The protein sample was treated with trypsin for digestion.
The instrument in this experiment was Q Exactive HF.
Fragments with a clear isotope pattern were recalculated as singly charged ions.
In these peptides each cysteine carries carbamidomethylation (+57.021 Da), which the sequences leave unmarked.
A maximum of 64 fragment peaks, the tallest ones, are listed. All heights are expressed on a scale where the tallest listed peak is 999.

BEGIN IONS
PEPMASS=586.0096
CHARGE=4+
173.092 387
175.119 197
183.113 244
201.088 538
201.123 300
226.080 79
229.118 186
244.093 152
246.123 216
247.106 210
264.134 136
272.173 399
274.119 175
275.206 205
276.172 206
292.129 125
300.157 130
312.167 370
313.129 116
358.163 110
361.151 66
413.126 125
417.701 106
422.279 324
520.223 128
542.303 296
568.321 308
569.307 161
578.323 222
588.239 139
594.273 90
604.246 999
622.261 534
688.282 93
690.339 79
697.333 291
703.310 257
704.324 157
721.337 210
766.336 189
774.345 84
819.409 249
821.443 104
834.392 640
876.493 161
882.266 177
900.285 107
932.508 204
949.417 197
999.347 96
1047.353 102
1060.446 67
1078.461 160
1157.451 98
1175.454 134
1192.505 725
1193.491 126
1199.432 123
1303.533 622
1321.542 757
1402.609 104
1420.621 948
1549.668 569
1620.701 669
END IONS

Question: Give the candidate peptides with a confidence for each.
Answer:
1. QYSWGVAEVENEDHCDFKK, very high

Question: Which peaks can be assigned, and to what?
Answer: b5-H2O = 604.246, y11 = 1420.621, y10 = 1321.542, y9 = 1192.505, y13 = 1620.701, y6 = 834.392, y10-H2O = 1303.533, y12 = 1549.668, int. AE = 201.088, b5 = 622.261, int. AE-CO = 173.092, y3 = 422.279, int. EV-CO = 201.123, y5 = 697.333, b6-H2O = 703.310, b6 = 721.337, int. FK = 276.172, y2 = 275.206, y7 = 949.417, y12-H2O++ = 766.336, int. EV = 229.118, b2-H2O = 274.119, y8 = 1078.461, int. EN = 244.093, y9-NH3++ = 588.239, a2 = 264.134, int. VAE = 300.157, b2 = 292.129, int. DHC = 413.126, int. EVE = 358.163, y6++ = 417.701, y11-H2O = 1402.609, b7-H2O = 774.345, y8-H2O = 1060.446, b3-H2O = 361.151

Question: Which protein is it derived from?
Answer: Septin-type G domain-containing protein (BJF96_g1481, A0A2J8FKX2), residues 252 to 270.